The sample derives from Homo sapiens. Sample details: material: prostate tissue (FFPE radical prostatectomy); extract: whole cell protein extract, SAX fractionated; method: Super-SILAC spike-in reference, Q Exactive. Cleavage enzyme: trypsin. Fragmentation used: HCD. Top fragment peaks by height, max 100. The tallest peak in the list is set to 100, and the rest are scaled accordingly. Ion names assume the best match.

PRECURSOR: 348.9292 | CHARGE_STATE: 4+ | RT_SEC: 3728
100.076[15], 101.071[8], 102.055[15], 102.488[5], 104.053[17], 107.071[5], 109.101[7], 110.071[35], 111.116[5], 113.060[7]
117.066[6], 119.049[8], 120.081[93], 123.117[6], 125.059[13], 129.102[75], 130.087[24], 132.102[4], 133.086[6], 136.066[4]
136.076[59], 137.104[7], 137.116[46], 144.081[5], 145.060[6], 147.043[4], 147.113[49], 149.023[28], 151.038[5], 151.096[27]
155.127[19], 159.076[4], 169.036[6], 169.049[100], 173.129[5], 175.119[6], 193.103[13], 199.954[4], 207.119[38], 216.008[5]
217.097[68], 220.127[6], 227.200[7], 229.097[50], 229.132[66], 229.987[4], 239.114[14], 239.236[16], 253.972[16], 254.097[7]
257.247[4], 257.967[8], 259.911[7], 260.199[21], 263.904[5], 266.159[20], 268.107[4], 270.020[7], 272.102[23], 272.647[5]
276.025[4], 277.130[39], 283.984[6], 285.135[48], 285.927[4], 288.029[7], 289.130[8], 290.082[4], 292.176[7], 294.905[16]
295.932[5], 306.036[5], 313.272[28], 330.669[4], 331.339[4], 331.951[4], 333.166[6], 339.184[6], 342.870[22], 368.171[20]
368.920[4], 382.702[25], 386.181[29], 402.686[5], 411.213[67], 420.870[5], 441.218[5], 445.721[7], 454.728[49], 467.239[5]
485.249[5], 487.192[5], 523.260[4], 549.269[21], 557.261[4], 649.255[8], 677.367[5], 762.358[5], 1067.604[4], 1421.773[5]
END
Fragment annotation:
147.113	y1+
260.199	y2+
549.269	y4+
677.367	y5+
339.184	y5++
382.702	y6++
411.213	y7++
454.728	y8++
285.135	b2+
386.181	b3+
485.249	b4+
129.102	y1-H2O+
130.087	y1-NH3+
330.669	y5-NH3++
445.721	y8-H2O++
368.171	b3-H2O+
467.239	b4-H2O+
102.055	E immonium
110.071	H immonium
120.081	F immonium
Best candidate: FHTVSGSKC[Carbamidomethyl]EIK
How sure: near certain
Alternative assignments: none close
Elemental formula: C60H97N17O19S; Cleavages seen: 9 of 11; From protein: Heterogeneous nuclear ribonucleoprotein A/B (HNRNPAB, Q99729); Position in protein: 216-227; Protein's organism: Homo sapiens